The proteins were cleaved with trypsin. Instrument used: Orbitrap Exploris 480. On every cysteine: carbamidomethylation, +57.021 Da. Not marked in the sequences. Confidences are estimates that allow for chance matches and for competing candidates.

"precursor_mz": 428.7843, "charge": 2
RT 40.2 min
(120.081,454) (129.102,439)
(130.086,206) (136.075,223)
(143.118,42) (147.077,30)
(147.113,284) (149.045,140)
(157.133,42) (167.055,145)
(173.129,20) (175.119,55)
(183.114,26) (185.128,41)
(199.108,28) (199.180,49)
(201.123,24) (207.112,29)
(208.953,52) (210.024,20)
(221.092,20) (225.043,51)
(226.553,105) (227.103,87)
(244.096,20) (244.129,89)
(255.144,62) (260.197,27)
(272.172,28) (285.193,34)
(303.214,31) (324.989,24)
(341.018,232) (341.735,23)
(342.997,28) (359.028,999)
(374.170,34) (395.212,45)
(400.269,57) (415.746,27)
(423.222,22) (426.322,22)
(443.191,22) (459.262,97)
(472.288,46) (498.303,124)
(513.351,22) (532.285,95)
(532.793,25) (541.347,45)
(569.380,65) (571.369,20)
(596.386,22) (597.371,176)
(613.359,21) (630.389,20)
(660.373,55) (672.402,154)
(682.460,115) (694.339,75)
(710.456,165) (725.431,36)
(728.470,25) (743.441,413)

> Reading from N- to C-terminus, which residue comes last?
Lysine (K)

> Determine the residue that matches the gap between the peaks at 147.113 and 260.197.
They sit 113.084 apart, and that matches leucine or isoleucine (L/I) (residue mass 113.084).

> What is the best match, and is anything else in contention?
* LIRDVLK (good)

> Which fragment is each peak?
| m/z | ion |
|---|---|
| 147.113 | y1 |
| 260.197 | y2 |
| 630.389 | y5 |
| 498.303 | b4 |
| 597.371 | b5 |
| 710.456 | b6 |
| 129.102 | y1-H2O |
| 130.086 | y1-NH3 |
| 199.180 | a2 |
| 569.380 | a5 |
| 682.460 | a6 |

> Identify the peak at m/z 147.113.
The m/z 147.113 peak is y1, meaning the last residue (K), charge 1+.